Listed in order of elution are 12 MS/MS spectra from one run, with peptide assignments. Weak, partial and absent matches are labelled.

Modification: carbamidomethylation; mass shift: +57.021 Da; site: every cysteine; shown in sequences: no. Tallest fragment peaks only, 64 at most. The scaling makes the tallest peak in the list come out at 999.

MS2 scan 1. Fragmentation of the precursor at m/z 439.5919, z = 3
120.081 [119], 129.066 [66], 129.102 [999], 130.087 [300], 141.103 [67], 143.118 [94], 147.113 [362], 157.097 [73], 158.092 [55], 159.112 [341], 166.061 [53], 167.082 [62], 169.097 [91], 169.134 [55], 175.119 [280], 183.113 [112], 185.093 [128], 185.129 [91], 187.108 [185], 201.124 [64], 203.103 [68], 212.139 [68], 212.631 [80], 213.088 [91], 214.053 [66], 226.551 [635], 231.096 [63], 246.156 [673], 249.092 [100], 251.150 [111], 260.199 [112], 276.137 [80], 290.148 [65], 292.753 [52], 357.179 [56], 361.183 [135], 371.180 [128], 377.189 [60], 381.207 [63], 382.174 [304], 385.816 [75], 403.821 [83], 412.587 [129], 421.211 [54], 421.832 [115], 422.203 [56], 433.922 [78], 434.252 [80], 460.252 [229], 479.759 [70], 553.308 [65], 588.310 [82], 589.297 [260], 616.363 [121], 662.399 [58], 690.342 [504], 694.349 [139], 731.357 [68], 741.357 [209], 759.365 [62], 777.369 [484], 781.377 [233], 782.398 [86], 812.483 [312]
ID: KTM(ox)KPVEQVLK
Posterior probability: 90%
Modifications: oxidation on M3
Formula: C58H105N15O17S
Cleavages seen: 6 of 10
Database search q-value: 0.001
Precursor neutral mass: 1315.754 Da
Peak labels:
- y1-H2O, 129.102
- y1-NH3, 130.087
- y1, 147.113
- b2-H2O, 212.139
- y2, 260.199
- b3, 377.189
- precursor-NH3³⁺, 433.922
- precursor-NH3³⁺ M+1, 434.252
- b8²⁺, 479.759
- y5, 616.363
- y7, 812.483
Probably mixed in: VSTEVDAR/2 at m/z 438.72, with y1 175.119, b2 187.108, y2 246.156, y3 361.183, y4 460.252, y5 589.297, y6 690.342

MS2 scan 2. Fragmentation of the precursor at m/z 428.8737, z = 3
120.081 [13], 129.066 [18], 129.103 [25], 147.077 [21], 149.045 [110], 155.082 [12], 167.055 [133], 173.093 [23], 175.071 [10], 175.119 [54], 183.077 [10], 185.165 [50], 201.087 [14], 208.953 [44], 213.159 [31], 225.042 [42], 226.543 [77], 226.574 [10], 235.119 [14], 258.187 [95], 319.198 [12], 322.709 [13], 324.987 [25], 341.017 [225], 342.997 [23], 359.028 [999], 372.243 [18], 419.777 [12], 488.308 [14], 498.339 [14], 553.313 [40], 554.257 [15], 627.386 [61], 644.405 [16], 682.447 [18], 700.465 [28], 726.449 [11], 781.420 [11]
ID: SSEAEDLPHATK
Posterior probability: 90%
Modifications: none
Formula: C53H85N15O22
Cleavages seen: 4 of 11
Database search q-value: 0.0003
Precursor neutral mass: 1283.599 Da
Peak labels:
- y1-H2O, 129.103
- a2, 147.077
- b2, 175.071
- y3, 319.198
- y5, 553.313
- y7, 781.420

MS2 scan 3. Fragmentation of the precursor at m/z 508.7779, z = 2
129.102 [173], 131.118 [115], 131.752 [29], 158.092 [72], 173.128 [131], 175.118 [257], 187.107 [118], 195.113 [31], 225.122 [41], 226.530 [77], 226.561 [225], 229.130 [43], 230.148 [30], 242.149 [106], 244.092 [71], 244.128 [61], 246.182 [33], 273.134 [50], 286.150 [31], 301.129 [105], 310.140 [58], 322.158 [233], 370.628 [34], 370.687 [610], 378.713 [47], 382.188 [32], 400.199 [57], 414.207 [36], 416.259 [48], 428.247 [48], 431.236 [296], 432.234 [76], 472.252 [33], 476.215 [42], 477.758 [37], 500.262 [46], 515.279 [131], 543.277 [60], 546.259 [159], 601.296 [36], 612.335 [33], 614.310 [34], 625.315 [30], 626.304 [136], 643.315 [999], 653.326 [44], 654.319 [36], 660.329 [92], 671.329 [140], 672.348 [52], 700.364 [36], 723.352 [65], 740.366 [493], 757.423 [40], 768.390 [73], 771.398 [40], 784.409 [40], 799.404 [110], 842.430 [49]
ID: SIRDEVAAR
Posterior probability: 99%
Modifications: none
Formula: C41H73N15O15
Cleavages seen: 6 of 8
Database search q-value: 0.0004
Precursor neutral mass: 1015.541 Da
Peak labels:
- y1-NH3, 158.092
- a2, 173.128
- y1, 175.118
- y2-NH3, 229.130
- internal VAA, 242.149
- y6-NH3²⁺, 322.158
- y7-NH3²⁺, 400.199
- y4, 416.259
- b4, 472.252
- precursor-NH3²⁺, 500.262
- b5, 601.296
- y6-NH3, 643.315
- y6, 660.329
- b6, 700.364
- b7, 771.398
- y7-NH3, 799.404
- b8, 842.430

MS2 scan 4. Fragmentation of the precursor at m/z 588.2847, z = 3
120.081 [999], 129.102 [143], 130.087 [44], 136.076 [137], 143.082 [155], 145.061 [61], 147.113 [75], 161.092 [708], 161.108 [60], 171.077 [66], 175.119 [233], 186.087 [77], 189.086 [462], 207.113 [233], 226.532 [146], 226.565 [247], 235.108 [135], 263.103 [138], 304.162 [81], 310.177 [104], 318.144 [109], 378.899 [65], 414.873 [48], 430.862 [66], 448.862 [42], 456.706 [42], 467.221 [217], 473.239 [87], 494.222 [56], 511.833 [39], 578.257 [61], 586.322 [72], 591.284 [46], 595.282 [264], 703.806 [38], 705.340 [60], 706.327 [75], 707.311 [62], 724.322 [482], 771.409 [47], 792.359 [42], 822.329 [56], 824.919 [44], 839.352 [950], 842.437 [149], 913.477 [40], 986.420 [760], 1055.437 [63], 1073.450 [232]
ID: KGQGGYNSEANAIYYK
Posterior probability: 90%
Modifications: none
Formula: C78H115N21O26
Cleavages seen: 9 of 15
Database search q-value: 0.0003
Precursor neutral mass: 1761.832 Da
Peak labels:
- y1-H2O, 129.102
- y1-NH3, 130.087
- immonium Y, 136.076
- y1, 147.113
- y2, 310.177
- y3, 473.239
- y4, 586.322
- b6, 591.284
- b7, 705.340
- y6, 771.409
- b8, 792.359
- y7, 842.437
Probably mixed in: TSFDEQYER/2 at m/z 587.75, with y1 175.119, b2 189.086, y2 304.162, y3 467.221, y4 595.282, y5 724.322, y6 839.352, y7 986.420, y8 1073.450

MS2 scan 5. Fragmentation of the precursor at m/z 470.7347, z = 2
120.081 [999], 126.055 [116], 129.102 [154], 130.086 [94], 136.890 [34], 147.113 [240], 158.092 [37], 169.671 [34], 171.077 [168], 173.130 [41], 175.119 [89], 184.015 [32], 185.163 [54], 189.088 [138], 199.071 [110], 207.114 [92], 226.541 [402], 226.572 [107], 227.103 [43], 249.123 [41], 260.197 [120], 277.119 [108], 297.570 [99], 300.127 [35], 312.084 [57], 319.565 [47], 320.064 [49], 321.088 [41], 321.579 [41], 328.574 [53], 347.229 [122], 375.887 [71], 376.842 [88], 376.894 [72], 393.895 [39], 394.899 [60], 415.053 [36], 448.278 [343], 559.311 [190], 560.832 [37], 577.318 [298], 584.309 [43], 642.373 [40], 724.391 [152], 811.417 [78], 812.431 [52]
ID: ESFETSLK
Posterior probability: 99%
Modifications: none
Formula: C41H65N9O16
Cleavages seen: 7 of 7
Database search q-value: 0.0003
Precursor neutral mass: 939.455 Da
Peak labels:
- immonium F, 120.081
- y1-H2O, 129.102
- y1-NH3, 130.086
- y1, 147.113
- a2, 189.088
- b2-H2O, 199.071
- internal FE-CO, 249.123
- y2, 260.197
- internal FE, 277.119
- y3, 347.229
- y4, 448.278
- y5-H2O, 559.311
- y5, 577.318
- y6, 724.391
- y7, 811.417

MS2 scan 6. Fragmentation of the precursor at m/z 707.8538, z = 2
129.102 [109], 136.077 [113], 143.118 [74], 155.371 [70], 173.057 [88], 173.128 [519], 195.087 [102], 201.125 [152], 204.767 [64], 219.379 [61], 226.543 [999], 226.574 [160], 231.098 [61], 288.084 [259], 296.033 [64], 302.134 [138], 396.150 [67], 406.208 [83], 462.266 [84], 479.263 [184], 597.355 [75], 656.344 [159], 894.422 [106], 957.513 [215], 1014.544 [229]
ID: GDDLGPGVQAVMQK
Posterior probability: 90%
Modifications: none
Formula: C59H99N17O21S
Cleavages seen: 5 of 13
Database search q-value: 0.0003
Precursor neutral mass: 1413.693 Da
Peak labels:
- y1-H2O, 129.102
- b2, 173.057
- b3, 288.084
- y3, 406.208
- y9²⁺, 479.263
- y9, 957.513
- y10, 1014.544

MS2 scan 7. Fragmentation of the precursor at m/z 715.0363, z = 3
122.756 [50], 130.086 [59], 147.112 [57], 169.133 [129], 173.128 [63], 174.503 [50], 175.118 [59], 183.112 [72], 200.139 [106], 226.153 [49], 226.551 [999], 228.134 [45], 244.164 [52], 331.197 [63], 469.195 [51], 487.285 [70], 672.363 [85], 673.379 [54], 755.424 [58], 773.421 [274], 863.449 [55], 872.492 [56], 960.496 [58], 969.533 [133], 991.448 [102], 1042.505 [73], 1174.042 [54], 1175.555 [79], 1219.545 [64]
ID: NLGQHYFVTNPVTGQGVSPK
Posterior probability: 90%
Modifications: none
Formula: C96H147N27O29
Cleavages seen: 7 of 19
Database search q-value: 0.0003
Precursor neutral mass: 2142.087 Da
Peak labels:
- y1-NH3, 130.086
- y1, 147.112
- a2, 200.139
- y2-H2O, 226.153
- b2, 228.134
- y2, 244.164
- y3, 331.197
- y5, 487.285
- y7, 672.363
- y10, 969.533
- b9-H2O, 1042.505

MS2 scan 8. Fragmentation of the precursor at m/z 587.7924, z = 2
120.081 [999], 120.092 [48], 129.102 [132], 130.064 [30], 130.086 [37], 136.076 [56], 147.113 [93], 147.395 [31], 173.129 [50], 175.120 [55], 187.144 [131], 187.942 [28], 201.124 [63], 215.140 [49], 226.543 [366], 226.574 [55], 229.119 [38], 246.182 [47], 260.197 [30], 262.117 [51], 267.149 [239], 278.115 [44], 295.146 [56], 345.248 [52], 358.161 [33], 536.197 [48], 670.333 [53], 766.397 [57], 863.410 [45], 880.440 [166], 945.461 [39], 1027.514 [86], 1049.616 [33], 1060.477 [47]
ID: FFNYEEVVK
Posterior probability: 99%
Modifications: none
Formula: C57H79N11O16
Cleavages seen: 6 of 8
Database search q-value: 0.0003
Precursor neutral mass: 1173.570 Da
Peak labels:
- immonium F, 120.081
- y1-H2O, 129.102
- y1-NH3, 130.086
- immonium Y, 136.076
- y1, 147.113
- internal EV-CO, 201.124
- internal EV, 229.119
- y2, 246.182
- internal FN, 262.117
- a2, 267.149
- internal NY, 278.115
- b2, 295.146
- y3, 345.248
- internal EEV, 358.161
- internal NYEE, 536.197
- y6, 766.397
- y7-NH3, 863.410
- y7, 880.440
- y8, 1027.514

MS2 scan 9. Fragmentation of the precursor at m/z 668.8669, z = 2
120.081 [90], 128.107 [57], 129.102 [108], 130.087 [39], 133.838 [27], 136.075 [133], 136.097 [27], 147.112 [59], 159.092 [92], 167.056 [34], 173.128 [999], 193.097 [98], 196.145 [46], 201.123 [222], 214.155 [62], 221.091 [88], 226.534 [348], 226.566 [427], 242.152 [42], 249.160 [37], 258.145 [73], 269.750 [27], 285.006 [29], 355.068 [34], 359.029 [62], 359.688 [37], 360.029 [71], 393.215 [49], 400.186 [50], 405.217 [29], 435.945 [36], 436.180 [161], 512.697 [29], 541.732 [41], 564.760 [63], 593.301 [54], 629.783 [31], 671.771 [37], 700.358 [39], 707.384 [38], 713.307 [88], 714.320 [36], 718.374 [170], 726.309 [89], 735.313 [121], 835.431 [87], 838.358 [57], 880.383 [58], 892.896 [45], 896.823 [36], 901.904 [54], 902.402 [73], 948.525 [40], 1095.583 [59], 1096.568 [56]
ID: QLFIELGPTYR
Posterior probability: 90%
Modifications: none
Formula: C63H97N15O17
Cleavages seen: 4 of 10
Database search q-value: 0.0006
Precursor neutral mass: 1335.719 Da
Peak labels:
- immonium F, 120.081
- immonium Y, 136.075
- a2, 214.155
- b2, 242.152
- y5, 593.301
- y7, 835.431
- y8, 948.525
- y9, 1095.583

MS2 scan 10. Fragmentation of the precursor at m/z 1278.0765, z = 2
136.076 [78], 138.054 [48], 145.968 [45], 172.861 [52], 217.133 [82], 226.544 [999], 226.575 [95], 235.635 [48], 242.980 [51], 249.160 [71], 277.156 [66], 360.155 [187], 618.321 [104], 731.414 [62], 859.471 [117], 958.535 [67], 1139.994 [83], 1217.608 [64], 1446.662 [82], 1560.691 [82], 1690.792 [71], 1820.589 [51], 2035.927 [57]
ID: LYPFDTDENDEEEVQLNESIR
Posterior probability: 90%
Modifications: none
Formula: C109H163N27O44
Cleavages seen: 5 of 20
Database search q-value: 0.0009
Precursor neutral mass: 2554.138 Da
Peak labels:
- immonium Y, 136.076
- a2, 249.160
- b2, 277.156
- internal PFD, 360.155
- y5, 618.321
- y6, 731.414
- y7, 859.471
- y8, 958.535
- y19²⁺, 1139.994

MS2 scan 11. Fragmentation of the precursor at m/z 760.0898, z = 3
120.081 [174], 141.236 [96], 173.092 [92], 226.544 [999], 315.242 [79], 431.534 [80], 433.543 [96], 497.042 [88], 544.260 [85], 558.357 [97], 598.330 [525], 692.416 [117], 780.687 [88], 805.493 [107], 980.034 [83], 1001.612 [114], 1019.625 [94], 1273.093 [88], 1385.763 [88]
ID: RPIPLDLLTLANFTDPPTQR
Posterior probability: 60%
Precursor neutral mass: 2277.248 Da
Peak labels:
- immonium F, 120.081
- y5, 598.330
- b6, 692.416
- b7, 805.493
- b18-NH3²⁺, 980.034
- b9-H2O, 1001.612
- b9, 1019.625

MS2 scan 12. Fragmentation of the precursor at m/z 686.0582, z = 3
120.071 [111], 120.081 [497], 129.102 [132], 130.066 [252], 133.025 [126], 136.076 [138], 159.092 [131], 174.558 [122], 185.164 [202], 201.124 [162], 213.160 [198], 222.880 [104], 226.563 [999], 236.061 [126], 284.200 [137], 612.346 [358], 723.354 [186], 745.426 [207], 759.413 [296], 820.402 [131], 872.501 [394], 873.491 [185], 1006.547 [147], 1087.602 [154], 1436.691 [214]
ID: IRLNDFLPAGLTPTWTIK
Posterior probability: 90%
Modifications: none
Formula: C97H154N24O25
Cleavages seen: 5 of 17
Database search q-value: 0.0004
Precursor neutral mass: 2055.153 Da
Peak labels:
- immonium F, 120.081
- y1-H2O, 129.102
- immonium W, 159.092
- b5, 612.346
- y6, 745.426
- b6, 759.413
- b7, 872.501
- y10, 1087.602

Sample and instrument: Organism: Fomitopsis pinicola. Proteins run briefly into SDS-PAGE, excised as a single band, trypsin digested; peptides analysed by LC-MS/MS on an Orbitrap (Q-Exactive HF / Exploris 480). Enzymatic digestion was performed using trypsin. Instrument used: Orbitrap Exploris 480.